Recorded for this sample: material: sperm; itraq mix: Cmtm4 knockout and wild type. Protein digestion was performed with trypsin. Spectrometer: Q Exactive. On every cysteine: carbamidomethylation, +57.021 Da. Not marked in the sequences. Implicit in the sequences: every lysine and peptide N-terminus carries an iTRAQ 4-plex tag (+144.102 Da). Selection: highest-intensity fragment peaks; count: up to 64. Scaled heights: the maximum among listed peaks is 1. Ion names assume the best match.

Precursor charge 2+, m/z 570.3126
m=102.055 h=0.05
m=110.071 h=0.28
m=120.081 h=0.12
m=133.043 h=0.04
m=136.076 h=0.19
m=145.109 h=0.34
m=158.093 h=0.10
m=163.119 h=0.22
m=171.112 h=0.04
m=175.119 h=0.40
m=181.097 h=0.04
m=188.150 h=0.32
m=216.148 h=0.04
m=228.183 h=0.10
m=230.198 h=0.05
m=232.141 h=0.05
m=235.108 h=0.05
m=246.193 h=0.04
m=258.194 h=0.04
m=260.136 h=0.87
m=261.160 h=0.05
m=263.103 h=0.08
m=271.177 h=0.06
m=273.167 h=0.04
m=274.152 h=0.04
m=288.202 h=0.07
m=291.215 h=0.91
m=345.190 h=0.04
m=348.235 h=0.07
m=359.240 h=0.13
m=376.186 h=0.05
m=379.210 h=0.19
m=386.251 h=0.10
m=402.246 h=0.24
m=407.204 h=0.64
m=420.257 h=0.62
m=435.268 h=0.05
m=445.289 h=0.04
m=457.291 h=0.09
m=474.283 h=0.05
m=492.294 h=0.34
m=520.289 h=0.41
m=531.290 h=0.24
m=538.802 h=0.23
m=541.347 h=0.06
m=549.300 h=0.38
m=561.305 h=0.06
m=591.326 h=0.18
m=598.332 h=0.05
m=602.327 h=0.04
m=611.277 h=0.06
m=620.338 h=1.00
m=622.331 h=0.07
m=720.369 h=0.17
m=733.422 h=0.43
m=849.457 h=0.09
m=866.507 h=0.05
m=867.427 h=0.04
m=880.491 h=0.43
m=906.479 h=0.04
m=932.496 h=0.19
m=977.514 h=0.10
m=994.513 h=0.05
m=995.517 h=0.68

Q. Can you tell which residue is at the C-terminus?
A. Lysine, written K.

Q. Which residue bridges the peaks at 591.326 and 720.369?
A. It works out to 129.043, which fits glutamate (E) (residue mass 129.043).

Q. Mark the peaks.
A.
y1: 291.215
y2: 420.257
y3: 549.300
y4: 620.338
y5: 733.422
y6: 880.491
b1: 260.136
b2: 407.204
b3: 520.289
b4: 591.326
b5: 720.369
y2-H2O: 402.246
y3-H2O: 531.290
y4-H2O: 602.327
a1: 232.141
a2: 379.210
a3: 492.294
prec-H2O^2: 561.305
FL internal: 261.160
immonium E: 102.055
immonium F: 120.081
intact tag: 145.109

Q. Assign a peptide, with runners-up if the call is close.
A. DFLAEEK (0.99)

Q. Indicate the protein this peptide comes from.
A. Retinol dehydrogenase 11 (Rdh11, Q9QYF1), residues 110 to 116 (shared; other genes: 1).

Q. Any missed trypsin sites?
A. The peptide contains none.

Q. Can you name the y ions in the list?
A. y1, y2, y3, y4, y5 and y6.

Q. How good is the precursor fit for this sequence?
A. The error is -0.6 ppm, given a calculated m/z of 570.3130.